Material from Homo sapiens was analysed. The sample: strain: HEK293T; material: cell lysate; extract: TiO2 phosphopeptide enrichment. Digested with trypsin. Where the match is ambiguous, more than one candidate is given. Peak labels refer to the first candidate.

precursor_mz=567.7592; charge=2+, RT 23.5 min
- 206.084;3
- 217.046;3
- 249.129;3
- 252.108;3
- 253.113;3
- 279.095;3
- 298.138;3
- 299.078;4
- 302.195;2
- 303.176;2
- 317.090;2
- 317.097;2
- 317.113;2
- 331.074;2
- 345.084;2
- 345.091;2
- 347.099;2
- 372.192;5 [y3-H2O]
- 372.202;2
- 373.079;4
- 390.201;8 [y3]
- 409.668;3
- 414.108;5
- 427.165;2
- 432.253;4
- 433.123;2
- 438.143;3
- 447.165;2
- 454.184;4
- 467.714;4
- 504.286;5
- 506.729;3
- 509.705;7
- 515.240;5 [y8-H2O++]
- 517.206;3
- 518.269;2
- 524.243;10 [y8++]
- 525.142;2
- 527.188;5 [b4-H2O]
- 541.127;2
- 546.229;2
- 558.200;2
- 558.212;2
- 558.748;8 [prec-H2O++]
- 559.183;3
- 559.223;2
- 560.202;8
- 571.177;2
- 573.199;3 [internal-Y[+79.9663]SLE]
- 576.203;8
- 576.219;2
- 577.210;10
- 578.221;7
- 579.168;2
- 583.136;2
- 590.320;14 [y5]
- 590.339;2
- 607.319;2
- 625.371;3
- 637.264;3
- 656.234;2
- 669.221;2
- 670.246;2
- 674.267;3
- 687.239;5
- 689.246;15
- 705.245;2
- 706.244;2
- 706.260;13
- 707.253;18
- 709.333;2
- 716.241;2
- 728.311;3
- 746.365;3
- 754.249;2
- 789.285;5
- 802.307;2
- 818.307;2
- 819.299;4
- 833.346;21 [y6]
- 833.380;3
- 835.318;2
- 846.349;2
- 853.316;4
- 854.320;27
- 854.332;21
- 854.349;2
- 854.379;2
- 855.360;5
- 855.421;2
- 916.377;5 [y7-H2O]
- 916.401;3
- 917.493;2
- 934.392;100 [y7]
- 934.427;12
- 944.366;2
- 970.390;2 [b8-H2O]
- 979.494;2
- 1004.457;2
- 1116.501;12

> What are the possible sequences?
SITY[+79.9663]SLENK
Confidence in the match: 99%
Other candidates: none